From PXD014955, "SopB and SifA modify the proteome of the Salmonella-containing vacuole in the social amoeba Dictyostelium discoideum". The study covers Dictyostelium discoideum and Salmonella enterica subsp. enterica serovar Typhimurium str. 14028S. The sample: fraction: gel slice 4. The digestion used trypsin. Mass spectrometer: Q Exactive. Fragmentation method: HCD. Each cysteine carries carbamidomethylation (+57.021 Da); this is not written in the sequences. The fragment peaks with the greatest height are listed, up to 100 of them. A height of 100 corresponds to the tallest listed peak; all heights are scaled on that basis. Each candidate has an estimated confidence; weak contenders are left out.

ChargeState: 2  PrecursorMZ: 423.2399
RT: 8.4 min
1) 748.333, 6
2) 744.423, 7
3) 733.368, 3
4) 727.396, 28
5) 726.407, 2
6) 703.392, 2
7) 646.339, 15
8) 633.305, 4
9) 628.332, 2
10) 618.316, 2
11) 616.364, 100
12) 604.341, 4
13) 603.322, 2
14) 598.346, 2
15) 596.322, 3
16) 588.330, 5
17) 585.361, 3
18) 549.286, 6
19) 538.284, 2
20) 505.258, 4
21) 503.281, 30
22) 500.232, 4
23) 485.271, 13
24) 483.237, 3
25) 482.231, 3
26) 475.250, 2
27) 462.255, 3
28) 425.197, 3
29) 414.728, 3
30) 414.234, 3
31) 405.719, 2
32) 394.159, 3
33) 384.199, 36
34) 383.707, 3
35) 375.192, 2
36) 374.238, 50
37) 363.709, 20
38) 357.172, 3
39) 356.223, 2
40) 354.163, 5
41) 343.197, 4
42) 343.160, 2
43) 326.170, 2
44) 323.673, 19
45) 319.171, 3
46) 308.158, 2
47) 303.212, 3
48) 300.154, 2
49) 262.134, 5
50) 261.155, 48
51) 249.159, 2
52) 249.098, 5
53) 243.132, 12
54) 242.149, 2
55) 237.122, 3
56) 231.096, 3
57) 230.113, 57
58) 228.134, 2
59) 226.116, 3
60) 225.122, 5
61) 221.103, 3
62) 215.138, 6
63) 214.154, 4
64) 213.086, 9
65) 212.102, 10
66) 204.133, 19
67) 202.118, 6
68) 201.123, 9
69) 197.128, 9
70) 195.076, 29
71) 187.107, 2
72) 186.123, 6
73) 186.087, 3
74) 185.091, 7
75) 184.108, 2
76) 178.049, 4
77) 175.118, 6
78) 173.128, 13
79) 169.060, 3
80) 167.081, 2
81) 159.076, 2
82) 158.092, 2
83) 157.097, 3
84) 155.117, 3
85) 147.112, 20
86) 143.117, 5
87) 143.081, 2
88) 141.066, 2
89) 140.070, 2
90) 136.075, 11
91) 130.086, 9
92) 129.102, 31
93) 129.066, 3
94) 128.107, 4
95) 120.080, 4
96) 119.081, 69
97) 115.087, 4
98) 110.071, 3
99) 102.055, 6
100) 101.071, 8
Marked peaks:
mz,ion
147.112,y1+ +K
204.133,y2+ +G
261.155,y3+ +G
374.238,y4+ +L
503.281,y5+ +E
616.364,y6+ +L
744.423,y7+ +Q
230.113,b2+ +TQ
343.197,b3+ +L
129.102,y1-H2O+
130.086,y1-NH3+
186.123,y2-H2O+
187.107,y2-NH3+
485.271,y5-H2O+
726.407,y7-H2O+
727.396,y7-NH3+
363.709,y7-H2O++
212.102,b2-H2O+
213.086,b2-NH3+
326.170,b3-NH3+
202.118,a2+
414.234,precursor-H2O++
414.728,precursor-NH3++
214.154,QL-CO internal
215.138,LE-CO internal
225.122,LE-H2O internal
228.134,LGG internal
242.149,QL internal
243.132,LE internal
300.154,ELG internal
101.071,immonium Q
102.055,immonium E
Ranked matches:
1. TQLELGGK | 99%
Modifications: none | Elemental formula: C36H64N10O13 | Mass error: -0.2 ppm | Bonds covered: 7 of 7 | Protein: Aldehyde dehydrogenase (DDB_G0276305, Q551V0) | Position in protein: 288-295 | Organism: Dictyostelium discoideum | Precursor neutral mass: 844.465 Da | Residues the ladder does not order: none